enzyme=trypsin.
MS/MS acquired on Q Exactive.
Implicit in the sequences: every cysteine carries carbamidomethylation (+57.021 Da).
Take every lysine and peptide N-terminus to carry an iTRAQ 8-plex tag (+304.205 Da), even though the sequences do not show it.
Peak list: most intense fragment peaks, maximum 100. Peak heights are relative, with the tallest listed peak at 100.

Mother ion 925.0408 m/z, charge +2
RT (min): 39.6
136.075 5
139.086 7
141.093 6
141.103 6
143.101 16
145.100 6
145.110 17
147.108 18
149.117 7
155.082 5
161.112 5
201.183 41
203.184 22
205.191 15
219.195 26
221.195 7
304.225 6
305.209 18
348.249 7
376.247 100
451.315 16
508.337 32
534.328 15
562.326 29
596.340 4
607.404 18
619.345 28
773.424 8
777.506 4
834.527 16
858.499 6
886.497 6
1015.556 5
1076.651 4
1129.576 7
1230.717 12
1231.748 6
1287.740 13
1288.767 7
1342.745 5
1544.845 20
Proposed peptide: no reliable match